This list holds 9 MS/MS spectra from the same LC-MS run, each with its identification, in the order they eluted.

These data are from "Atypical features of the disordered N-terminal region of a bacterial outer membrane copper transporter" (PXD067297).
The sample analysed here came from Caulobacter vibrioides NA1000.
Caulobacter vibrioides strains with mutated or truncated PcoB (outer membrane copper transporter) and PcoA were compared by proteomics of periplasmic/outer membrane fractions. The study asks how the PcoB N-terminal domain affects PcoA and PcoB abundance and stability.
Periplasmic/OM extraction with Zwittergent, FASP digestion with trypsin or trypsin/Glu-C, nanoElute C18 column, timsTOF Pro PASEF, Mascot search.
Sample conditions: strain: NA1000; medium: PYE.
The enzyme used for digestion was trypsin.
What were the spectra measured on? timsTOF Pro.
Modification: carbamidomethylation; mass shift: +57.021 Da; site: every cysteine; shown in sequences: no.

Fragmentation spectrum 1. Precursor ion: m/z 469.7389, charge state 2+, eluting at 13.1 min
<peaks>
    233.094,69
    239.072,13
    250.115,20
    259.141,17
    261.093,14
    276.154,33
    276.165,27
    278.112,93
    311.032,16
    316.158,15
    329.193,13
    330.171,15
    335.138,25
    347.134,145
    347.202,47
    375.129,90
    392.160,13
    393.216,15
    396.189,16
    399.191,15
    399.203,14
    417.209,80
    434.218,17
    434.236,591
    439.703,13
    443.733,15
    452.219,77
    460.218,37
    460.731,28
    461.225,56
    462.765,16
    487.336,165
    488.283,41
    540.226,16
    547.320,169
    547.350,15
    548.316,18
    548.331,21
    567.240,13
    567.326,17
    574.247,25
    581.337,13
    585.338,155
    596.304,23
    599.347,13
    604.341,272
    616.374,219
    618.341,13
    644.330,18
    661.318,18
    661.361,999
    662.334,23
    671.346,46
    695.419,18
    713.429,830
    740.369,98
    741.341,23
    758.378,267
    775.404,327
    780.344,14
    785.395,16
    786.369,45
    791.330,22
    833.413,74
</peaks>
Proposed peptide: YNGGISATR
Match probability: 0.99
Peaks accounted for: a2 = 250.115, y2-NH3 = 259.141, y2 = 276.165, b2 = 278.112, y3-H2O = 329.193, b3 = 335.138, y3 = 347.202, b4-NH3 = 375.129, b4 = 392.160, y4-NH3 = 417.209, y4 = 434.236, p-H2O²⁺ = 460.731, p-NH3²⁺ = 461.225, y5 = 547.320, y6 = 604.341, y7-NH3 = 644.330, y7 = 661.361, y8-NH3 = 758.378, y8 = 775.404

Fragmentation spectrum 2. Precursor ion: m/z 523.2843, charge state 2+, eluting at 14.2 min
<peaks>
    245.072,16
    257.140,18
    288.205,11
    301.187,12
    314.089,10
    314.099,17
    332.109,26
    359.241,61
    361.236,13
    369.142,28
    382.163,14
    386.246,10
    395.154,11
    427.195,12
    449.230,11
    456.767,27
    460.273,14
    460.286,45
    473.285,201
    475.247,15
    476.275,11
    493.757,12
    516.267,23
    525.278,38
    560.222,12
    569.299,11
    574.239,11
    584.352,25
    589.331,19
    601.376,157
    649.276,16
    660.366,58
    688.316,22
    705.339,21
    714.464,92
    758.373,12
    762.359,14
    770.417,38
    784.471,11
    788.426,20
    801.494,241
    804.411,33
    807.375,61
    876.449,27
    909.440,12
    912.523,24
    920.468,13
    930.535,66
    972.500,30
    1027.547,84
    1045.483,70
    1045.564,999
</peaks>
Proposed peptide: DESLKGQIR
Match probability: 0.99
Peaks accounted for: y2 = 288.205, b3-H2O = 314.099, b3 = 332.109, y8-H2O²⁺ = 456.767, y4 = 473.285, y5-NH3 = 584.352, y5 = 601.376, y6 = 714.464, b7 = 758.373, y7-NH3 = 784.471, y7 = 801.494, y8-H2O = 912.523, y8 = 930.535, p = 1045.564
Probably co-isolated: EEQAETALR/2 at m/z 523.76, with y3 = 359.241, y4 = 460.286, y5 = 589.331, y6 = 660.366, y7 = 788.426

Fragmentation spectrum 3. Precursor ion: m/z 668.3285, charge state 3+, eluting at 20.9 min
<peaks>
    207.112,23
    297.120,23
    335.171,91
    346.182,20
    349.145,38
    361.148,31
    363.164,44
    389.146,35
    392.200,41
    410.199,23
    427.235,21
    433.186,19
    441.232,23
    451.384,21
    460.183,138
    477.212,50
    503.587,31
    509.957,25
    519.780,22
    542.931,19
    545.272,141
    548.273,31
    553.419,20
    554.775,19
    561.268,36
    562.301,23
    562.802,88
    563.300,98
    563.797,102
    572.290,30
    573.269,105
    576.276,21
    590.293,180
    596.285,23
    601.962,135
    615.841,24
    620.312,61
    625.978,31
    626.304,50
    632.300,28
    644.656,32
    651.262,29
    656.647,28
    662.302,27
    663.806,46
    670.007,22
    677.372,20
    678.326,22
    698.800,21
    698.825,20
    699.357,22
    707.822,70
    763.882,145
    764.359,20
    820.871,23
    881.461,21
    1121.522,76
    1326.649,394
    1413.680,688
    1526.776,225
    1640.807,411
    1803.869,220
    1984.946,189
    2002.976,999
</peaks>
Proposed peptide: AGAYNLSSDSRPPNANGVGR
Match probability: 0.90
Peaks accounted for: a4 = 335.171, b4 = 363.164, y9²⁺ = 441.232, b5-NH3 = 460.183, b5 = 477.212, a6 = 562.301, y11²⁺ = 562.802, y11²⁺ iso1 = 563.300, y11²⁺ iso2 = 563.797, b6-H2O = 572.290, b6-NH3 = 573.269, b6 = 590.293, y17³⁺ = 601.962, y12²⁺ = 620.312, y14-NH3²⁺ = 698.825, y15²⁺ = 763.882, b8 = 764.359, y9 = 881.461, y13 = 1326.649, y14 = 1413.680, y15 = 1526.776, y16 = 1640.807, y17 = 1803.869, p = 2002.976

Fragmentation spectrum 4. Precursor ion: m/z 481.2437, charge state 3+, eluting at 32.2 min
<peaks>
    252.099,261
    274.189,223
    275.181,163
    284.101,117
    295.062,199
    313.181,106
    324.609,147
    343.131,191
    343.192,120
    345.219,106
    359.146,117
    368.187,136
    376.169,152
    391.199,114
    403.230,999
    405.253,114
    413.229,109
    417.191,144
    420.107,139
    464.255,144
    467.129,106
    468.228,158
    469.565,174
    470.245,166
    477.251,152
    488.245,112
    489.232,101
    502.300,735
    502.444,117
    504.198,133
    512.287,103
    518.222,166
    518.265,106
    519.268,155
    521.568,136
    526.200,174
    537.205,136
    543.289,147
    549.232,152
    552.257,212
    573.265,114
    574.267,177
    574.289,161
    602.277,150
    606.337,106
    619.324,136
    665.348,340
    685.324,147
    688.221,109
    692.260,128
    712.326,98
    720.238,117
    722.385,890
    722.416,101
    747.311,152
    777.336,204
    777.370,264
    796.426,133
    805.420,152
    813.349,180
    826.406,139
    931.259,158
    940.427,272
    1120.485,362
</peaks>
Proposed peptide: KDFPMTGYVEVR
Match probability: 0.99
Peaks accounted for: y2 = 274.189, internal FPM = 376.169, b3 = 391.199, y3 = 403.230, b4-H2O = 470.245, b4 = 488.245, y4 = 502.300, y6 = 722.385, b7 = 777.370, y7-H2O = 805.420, b8 = 940.427

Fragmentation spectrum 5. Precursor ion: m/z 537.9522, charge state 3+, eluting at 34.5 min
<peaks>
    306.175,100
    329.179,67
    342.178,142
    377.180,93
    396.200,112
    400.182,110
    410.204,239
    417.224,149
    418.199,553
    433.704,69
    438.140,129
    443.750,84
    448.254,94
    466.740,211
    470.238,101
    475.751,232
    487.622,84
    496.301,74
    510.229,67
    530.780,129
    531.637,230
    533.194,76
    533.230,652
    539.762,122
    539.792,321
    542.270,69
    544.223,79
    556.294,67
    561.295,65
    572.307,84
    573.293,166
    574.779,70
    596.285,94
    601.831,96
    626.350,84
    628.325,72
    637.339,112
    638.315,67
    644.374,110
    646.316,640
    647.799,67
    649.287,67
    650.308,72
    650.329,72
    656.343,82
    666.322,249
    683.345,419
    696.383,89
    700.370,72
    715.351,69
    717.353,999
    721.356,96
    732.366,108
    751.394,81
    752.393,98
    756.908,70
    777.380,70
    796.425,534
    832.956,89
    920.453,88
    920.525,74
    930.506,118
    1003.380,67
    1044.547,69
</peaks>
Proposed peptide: QGVQQAALVAIDGEGR
Match probability: 0.90
Peaks accounted for: y4 = 418.199, y5 = 533.230, y6 = 646.316, b7-NH3 = 666.322, b7 = 683.345, y7 = 717.353, b8 = 796.425

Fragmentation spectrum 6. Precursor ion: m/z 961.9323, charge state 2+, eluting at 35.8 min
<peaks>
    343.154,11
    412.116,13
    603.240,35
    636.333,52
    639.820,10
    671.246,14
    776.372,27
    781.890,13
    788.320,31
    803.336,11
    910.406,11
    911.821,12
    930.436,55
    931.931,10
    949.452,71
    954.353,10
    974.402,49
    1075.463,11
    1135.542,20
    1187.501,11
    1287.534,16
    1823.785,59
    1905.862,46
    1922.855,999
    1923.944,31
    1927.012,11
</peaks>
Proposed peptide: VPM[Oxidation]GSDGGAWPTDPSSAFK
Match probability: 0.90
Peaks accounted for: b6 = 603.240, y6 = 636.333, b9 = 788.320, b10-CH4SO = 910.406, y9 = 949.452, b10 = 974.402, y10 = 1135.542, b13 = 1287.534, y18 = 1823.785, p = 1922.855

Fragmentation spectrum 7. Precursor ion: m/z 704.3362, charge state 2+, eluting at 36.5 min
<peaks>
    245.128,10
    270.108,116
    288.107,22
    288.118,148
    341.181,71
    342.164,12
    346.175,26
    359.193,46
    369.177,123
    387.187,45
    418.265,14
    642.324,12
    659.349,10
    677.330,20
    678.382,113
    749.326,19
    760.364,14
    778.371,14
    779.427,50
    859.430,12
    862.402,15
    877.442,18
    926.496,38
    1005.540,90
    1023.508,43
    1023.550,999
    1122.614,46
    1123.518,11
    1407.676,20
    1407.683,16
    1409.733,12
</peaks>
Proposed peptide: GVGAFNLGEVCER
Match probability: 0.90
Peaks accounted for: b7-NH3 = 642.324, b7 = 659.349, y6 = 749.326, y7 = 862.402, y9 = 1123.518, p = 1407.676

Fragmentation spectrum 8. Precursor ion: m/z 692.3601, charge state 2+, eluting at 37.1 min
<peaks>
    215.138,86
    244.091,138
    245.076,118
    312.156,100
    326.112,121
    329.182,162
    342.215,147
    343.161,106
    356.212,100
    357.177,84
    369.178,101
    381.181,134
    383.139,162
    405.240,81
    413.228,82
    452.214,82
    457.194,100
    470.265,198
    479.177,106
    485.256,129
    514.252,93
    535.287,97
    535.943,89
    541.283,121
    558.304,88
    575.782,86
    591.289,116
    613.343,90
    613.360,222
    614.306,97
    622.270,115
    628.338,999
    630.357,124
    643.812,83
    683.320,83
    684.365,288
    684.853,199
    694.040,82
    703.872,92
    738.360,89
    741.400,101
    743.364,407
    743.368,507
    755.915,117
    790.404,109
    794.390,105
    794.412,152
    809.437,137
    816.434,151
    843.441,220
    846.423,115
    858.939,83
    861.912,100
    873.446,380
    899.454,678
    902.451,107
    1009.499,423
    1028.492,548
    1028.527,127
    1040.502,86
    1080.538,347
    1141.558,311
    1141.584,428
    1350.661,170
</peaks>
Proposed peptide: LELEGVDPADVAR
Match probability: 0.90
Peaks accounted for: a2 = 215.138, internal VDP = 312.156, b3 = 356.212, internal ADVA = 357.177, internal GVDP = 369.178, b4 = 485.256, y5-NH3 = 514.252, y6 = 628.338, b7-H2O = 738.360, y7 = 743.368, y9 = 899.454, y10 = 1028.492, y11 = 1141.584

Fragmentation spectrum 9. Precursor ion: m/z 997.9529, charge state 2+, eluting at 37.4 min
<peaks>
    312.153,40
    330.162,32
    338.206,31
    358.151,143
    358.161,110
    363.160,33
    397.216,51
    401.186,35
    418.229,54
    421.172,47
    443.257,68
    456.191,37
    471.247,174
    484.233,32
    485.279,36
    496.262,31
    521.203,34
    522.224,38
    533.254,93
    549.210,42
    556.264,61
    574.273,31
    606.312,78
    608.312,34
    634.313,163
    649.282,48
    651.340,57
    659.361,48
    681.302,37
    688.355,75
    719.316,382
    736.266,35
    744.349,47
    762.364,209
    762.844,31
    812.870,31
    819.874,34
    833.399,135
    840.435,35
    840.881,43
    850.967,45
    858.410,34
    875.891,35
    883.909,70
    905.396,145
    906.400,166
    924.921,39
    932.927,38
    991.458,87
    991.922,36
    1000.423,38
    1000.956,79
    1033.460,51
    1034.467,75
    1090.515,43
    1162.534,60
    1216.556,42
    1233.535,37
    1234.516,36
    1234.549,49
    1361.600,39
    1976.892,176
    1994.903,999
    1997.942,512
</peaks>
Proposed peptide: LDEIYQAEQWGEDAEAK
Match probability: 0.99
Peaks accounted for: a3 = 330.162, b3 = 358.161, y4 = 418.229, b4 = 471.247, y5 = 533.254, a5 = 606.312, b5 = 634.313, y12²⁺ = 681.302, y7 = 719.316, b6-H2O = 744.349, b6 = 762.364, y13²⁺ = 762.844, b7 = 833.399, y15²⁺ = 883.909, y8 = 905.396, y8 iso1 = 906.400, y9 = 1033.460, b9 = 1090.515, y11 = 1233.535, y12 = 1361.600, p = 1994.903